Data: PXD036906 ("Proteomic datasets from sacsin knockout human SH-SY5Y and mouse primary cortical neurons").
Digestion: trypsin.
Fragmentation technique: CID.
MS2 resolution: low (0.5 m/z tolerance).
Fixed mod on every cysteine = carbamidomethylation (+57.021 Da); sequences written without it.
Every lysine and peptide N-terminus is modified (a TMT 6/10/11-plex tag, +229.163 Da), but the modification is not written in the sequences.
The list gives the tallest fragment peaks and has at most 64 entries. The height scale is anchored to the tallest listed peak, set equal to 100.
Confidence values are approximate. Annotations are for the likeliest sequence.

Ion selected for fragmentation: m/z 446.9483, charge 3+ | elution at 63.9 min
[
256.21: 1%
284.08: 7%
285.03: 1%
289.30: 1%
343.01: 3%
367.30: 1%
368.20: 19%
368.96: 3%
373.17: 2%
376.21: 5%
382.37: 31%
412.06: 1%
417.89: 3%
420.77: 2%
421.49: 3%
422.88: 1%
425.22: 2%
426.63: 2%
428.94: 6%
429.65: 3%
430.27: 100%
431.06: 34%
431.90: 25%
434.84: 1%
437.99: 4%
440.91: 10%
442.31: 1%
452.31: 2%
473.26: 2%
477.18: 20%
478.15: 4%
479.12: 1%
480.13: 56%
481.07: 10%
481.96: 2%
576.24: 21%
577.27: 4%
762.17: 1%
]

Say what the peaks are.
376.21 (y1); 477.18 (y2); 576.24 (y3); 430.27 (y5^2); 343.01 (b1); 480.13 (b2); 577.27 (b3); 382.37 (b4^2); 473.26 (b6-H2O^2); 440.91 (prec-H2O^3); 478.15 (y2 M+1); 481.07 (b2 M+1)

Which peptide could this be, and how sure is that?
LHPWVTK
Probability: 99%

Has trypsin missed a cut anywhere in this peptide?
No site was missed.

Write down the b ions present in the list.
b1, b2, b3 and b4.

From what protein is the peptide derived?
Calcium/calmodulin-dependent protein kinase kinase 1 (Camkk1, Q8VBY2), residues 405 to 411.